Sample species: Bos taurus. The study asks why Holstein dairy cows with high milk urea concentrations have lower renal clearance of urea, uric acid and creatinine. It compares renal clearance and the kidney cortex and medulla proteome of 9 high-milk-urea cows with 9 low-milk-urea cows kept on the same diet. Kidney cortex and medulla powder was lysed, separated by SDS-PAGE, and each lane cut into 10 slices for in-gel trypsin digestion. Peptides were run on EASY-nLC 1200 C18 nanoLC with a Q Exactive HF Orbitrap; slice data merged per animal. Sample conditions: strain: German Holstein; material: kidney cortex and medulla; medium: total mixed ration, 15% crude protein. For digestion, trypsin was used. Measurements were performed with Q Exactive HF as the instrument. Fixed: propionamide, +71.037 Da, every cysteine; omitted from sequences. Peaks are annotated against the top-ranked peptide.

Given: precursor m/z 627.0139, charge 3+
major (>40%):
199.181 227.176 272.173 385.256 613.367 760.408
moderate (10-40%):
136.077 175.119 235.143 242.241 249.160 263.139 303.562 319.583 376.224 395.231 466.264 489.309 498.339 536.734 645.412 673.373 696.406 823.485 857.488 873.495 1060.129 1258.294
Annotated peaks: 199.181 -> a2 | 227.176 -> b2 | 272.173 -> y2 | 760.408 -> y6 | 613.367 -> y5 | 385.256 -> y3 | 696.406 -> y6-CH4SO | 136.077 -> Y immonium | 175.119 -> y1 | 498.339 -> y4 | 263.139 -> internal VY | 376.224 -> internal IVY | 235.143 -> internal VY-CO | 873.495 -> y7 | 489.309 -> b4
Call: IIVYLSDTTLM(ox)DILPR [confident, 99%]
PTMs: oxidation on M11 | Calculated monoisotopic mass: 1878.0172 Da | Precursor error: +1.4 ppm | Share of listed intensity explained: 68% | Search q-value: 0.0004 | From protein: WD repeat-containing protein 81 (WDR81, A0A3S5ZPK5) | Protein's organism: Bos taurus